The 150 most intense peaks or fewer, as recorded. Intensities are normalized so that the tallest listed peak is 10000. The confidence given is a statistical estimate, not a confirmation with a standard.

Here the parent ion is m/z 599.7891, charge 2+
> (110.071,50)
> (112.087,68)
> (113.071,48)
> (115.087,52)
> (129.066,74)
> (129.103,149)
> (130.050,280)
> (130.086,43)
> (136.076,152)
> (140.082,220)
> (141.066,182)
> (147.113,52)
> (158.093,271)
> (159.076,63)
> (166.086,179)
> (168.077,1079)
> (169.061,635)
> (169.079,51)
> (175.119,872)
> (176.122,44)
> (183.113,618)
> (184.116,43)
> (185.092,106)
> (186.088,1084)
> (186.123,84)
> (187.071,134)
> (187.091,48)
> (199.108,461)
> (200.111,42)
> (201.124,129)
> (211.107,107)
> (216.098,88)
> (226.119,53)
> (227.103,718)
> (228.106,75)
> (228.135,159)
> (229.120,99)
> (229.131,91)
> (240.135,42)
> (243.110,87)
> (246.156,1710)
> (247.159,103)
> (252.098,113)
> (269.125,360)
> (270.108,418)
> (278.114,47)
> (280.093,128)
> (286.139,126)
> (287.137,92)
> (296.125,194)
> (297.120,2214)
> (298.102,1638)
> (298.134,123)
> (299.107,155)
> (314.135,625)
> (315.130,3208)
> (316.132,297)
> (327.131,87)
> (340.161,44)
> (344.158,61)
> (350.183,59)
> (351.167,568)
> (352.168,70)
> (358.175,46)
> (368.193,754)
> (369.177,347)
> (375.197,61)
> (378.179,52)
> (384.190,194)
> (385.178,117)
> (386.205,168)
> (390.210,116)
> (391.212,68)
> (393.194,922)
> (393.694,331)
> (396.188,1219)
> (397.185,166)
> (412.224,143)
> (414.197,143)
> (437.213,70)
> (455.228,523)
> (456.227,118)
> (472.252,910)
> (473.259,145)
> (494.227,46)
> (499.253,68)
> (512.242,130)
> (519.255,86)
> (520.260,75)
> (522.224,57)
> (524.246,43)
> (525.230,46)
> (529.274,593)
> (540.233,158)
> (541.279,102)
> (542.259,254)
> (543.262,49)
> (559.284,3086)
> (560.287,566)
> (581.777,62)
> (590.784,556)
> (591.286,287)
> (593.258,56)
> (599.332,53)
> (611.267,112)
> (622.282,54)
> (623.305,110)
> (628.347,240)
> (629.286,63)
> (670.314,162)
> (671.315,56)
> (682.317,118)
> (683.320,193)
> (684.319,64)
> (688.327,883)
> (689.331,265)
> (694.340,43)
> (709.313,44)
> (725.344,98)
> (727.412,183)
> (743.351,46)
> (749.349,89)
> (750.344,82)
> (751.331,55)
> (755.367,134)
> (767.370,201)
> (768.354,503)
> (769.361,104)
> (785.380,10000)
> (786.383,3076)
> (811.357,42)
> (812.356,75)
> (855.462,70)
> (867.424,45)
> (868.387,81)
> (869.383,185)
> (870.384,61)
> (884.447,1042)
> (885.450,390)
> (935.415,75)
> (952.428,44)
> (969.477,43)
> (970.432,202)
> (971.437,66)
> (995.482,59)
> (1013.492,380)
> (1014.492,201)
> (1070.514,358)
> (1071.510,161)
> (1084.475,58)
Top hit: QGEVPESPEAR, confident
PTMs: none; Formula: C49H79N15O20; Calculated monoisotopic mass: 1197.5626 Da
Assigned peaks: 175.119 = y1, 246.156 = y2, 375.197 = y3, 472.252 = y4, 559.284 = y5, 688.327 = y6, 785.380 = y7, 393.194 = y7²⁺, 884.447 = y8, 1013.492 = y9, 1070.514 = y10, 186.088 = b2, 315.130 = b3, 414.197 = b4, 229.131 = y2-NH3, 358.175 = y3-NH3, 455.228 = y4-NH3, 541.279 = y5-H2O, 542.259 = y5-NH3, 670.314 = y6-H2O, 767.370 = y7-H2O, 768.354 = y7-NH3, 384.190 = y7-H2O²⁺, 867.424 = y8-NH3, 995.482 = y9-H2O, 168.077 = b2-H2O, 169.061 = b2-NH3, 297.120 = b3-H2O, 298.102 = b3-NH3, 396.188 = b4-H2O, 494.227 = b5-NH3, 622.282 = b6-H2O, 709.313 = b7-H2O, 935.415 = b9-H2O, 158.093 = a2, 287.137 = a3, 386.205 = a4, 590.784 = p-H2O²⁺, 159.076 = internal-GE-CO, 185.092 = internal-SP, 187.071 = internal-GE, 199.108 = internal-PE-CO, 201.124 = internal-EV-CO, 211.107 = internal-EV-H2O, 227.103 = internal-PE, 229.120 = internal-EV, 286.139 = internal-GEV, 296.125 = internal-PES-H2O, 314.135 = internal-PES, 540.233 = internal-PESPE, 611.267 = internal-PESPEA, 112.087 = immonium R-NH3, 169.079 = b2-H2O+i, 176.122 = y1+i, 187.091 = b2+i, 200.111 = internal-PE-CO+i, 228.106 = internal-PE+i, 247.159 = y2+i, 299.107 = b3-NH3+i, 316.132 = b3+i, 393.694 = y7²⁺+i, 456.227 = y4-NH3+i, 473.259 = y4+i, 543.262 = y5-NH3+i, 560.287 = y5+i, 591.286 = p-H2O²⁺+i, 671.315 = y6-H2O+i, 689.331 = y6+i, 769.361 = y7-NH3+i, 786.383 = y7+i, 885.450 = y8+i, 1014.492 = y9+i, 1071.510 = y10+i

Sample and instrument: Conditions of this sample: run type: standard. Fragmentation was carried out by HCD. Origin: chemical peptide synthesis.